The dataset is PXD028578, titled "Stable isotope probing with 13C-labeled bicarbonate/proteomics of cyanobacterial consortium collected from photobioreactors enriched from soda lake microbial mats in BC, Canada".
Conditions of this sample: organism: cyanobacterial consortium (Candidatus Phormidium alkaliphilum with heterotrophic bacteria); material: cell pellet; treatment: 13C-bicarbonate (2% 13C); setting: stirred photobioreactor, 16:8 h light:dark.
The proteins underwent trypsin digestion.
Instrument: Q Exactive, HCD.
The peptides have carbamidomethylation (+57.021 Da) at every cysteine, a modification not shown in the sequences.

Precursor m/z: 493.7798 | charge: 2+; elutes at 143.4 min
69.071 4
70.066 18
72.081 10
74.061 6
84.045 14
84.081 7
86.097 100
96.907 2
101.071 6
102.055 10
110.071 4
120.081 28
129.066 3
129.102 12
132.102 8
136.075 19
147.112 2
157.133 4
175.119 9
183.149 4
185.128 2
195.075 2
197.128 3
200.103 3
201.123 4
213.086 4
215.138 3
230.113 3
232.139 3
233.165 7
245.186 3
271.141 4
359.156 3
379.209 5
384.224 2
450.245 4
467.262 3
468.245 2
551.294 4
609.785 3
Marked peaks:
ion	m/z
y1	132.102
y2	245.186
b2	200.103
b3	271.141
b4	384.224
b5-H2O	467.262
b5-NH3	468.245
a1	101.071
int. TQE	359.156
imm T	74.061
imm E-H2O	84.045
imm L/I	86.097
imm E	102.055
Peptide call: QAAITQEIL
Certainty: 65%
Measured neutral mass: 985.545 Da